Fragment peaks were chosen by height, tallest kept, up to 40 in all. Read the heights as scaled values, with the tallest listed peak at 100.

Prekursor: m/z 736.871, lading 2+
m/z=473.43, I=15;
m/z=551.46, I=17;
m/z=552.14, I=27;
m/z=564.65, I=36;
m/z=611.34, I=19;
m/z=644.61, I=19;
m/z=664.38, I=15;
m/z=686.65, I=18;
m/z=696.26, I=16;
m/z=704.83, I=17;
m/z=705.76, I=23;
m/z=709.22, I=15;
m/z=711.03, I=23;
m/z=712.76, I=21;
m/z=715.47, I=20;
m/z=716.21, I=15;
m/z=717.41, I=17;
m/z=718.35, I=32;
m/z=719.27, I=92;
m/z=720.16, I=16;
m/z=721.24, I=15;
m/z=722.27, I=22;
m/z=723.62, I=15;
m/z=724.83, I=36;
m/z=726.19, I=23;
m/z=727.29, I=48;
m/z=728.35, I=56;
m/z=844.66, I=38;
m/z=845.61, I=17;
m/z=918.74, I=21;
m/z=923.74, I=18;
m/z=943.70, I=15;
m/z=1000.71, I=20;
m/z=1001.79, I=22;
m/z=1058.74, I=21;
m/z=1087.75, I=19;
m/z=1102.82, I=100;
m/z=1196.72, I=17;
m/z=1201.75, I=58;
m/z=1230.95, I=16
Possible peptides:
#1 ESVVDVTGNVSNPR 0.99
PTMs: none
Chemical formula: C60H101N19O24
Monoisotopic mass: 1471.7267 Da
Bond coverage: 7 of 13
Order taken from the database: E1-V4, T7-G8, N9-V10, P13-R14
Annotation:
473.43: y4
686.65: y6
844.66: y8
943.70: y9
1058.74: y10
1000.71: b10
1087.75: b11
1201.75: b12
728.35: precursor-H2O 2+
845.61: y8 iso1

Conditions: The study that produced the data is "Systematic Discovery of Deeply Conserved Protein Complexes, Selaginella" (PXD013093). Derived from Selaginella moellendorffii. Co-fractionation mass spectrometry of a native protein extract from the spike moss Selaginella moellendorffii to discover conserved protein complexes. One extract from green tissue was separated by size exclusion chromatography and by a triple-column ion exchange series, and each fraction was analysed by LC-MS/MS. Recorded for this sample: run type: fraction series; material: green tissue; extract: native protein extract, size exclusion chromatography; fraction: SEC fraction 12. Protease: trypsin. Instrument | Orbitrap Fusion Lumos. Fragment masses are of low resolution, good to about 0.5 m/z.